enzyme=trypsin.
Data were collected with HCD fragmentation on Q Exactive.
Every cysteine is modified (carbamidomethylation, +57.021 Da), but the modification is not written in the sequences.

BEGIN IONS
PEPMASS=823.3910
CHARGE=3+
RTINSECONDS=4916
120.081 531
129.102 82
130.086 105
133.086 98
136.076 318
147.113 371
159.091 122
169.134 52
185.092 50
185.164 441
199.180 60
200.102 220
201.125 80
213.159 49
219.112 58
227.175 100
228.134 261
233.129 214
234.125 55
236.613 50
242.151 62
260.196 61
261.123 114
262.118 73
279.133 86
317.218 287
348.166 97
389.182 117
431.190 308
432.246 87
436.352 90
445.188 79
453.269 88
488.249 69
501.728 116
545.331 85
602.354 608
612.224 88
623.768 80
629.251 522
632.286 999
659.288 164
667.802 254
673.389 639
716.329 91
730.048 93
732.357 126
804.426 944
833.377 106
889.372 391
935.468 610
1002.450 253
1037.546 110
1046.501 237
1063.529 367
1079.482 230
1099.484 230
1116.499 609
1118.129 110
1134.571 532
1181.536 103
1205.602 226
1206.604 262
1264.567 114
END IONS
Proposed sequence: APDSSGNPYLNFAAQMMAGLDGIK [0.98]
Mods: none; Chemical formula: C107H166N28O35S2; Calculated monoisotopic mass: 2467.1512 Da; Precursor mass error: -0.0 ppm; Explained intensity: 67%; Bonds covered: 16 of 23; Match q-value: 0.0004; Measured neutral mass: 2467.151 Da; Residues whose order the peaks leave open: A1-N7, P8-Y9
What each peak is:
147.113 → y(1)
260.196 → y(2)
317.218 → y(3)
432.246 → y(4)
545.331 → y(5)
602.354 → y(6)
673.389 → y(7)
804.426 → y(8)
935.468 → y(9)
1063.529 → y(10)
1134.571 → y(11)
1205.602 → y(12)
629.251 → b(7)
889.372 → b(9)
1002.450 → b(10)
1116.499 → b(11)
129.102 → y(1)-H2O
130.086 → y(1)-NH3
1046.501 → y(10)-NH3
612.224 → b(7)-NH3
1099.484 → b(11)-NH3
200.102 → internal AQ
219.112 → internal FA
228.134 → internal LN
233.129 → internal PY-CO
234.125 → internal NF-CO
242.151 → internal AGL
261.123 → internal PY
262.118 → internal NF
488.249 → internal NPYL
120.081 → imm. F
136.076 → imm. Y
1206.604 → y(12) isotope